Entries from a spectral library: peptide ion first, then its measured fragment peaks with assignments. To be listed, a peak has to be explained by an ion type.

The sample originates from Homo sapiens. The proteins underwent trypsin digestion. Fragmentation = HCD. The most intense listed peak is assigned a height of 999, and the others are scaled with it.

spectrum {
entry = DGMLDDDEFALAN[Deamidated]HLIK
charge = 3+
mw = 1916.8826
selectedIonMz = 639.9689
#|Ion m/z|rel. int.|label
1|104.053|999|immonium M
2|120.081|430|immonium F
3|129.102|84|y1-H2O
4|130.086|96|y1-NH3
5|145.060|86|a2
6|147.112|201|y1
7|173.055|109|b2
8|229.118|79|int(LD)
9|231.061|101|int(DD)
10|245.076|95|int(DE)
11|251.149|55|int(HL)
12|260.196|92|y2
13|304.095|383|b3
14|346.087|161|int(DDD)
15|360.103|85|int(DDE)
16|366.176|73|int(N[Deamidated]HL)
17|373.280|93|y3
18|392.145|62|int(DEF)
19|437.214|113|int(LAN[Deamidated]H)
20|459.171|77|int(LDDD)
21|475.130|140|int(DDDE)
22|510.339|272|y4
23|625.366|284|y5
24|696.403|489|y6
25|809.487|352|y7
26|880.523|396|y8
27|891.300|57|b8
28|1027.590|170|y9
}
Confidence: 99%

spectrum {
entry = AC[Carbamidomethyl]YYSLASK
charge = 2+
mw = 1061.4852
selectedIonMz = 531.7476
#|Ion m/z|rel. int.|label
1|129.101|79|y1-H2O
2|133.042|70|immonium C(cam)
3|136.075|538|immonium Y
4|147.112|89|y1
5|201.122|40|y4-NH3++
6|204.079|376|a2
7|232.074|677|b2
8|234.144|224|y2
9|296.105|181|int(C[Carbamidomethyl]Y-CO)
10|299.138|95|int(YY-CO)
11|305.181|241|y3
12|324.101|62|int(C[Carbamidomethyl]Y)
13|327.132|36|int(YY)
14|395.134|67|b3
15|396.153|36|int(YYS-H2O)
16|414.165|74|int(YYS)
17|418.265|116|y4
18|435.221|76|int(YSLA)
19|496.228|104|y8++
20|505.295|360|y5
21|668.357|605|y6
22|813.406|36|y7-H2O
23|831.419|999|y7
}
Confidence: 99%

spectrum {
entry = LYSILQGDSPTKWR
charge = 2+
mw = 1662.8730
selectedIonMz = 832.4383
#|Ion m/z|rel. int.|label
1|136.075|397|immonium Y
2|173.127|143|int(SI-CO)
3|175.118|148|y1
4|201.122|110|int(SI)
5|242.149|92|int(LQ)
6|249.158|387|a2
7|277.153|317|b2
8|314.205|107|int(SIL)
9|346.174|532|b3-H2O
10|361.196|156|y2
11|364.185|538|b3
12|449.273|156|a4
13|459.257|412|b4-H2O
14|477.268|215|b4
15|537.763|91|y9++
16|562.355|103|a5
17|590.347|104|b5
18|594.308|229|y10++
19|650.851|89|y11++
20|651.354|104|y11++ M+1
21|687.390|160|y5
22|694.366|385|y12++
23|774.422|650|y6
24|775.895|97|y13++
25|823.442|110|prec-H2O++
26|823.933|170|prec-NH3++
27|889.450|138|y7
28|890.453|147|b8
29|946.469|999|y8
30|1187.611|760|y10
31|1300.696|97|y11
32|1387.731|243|y12
}
Confidence: 99%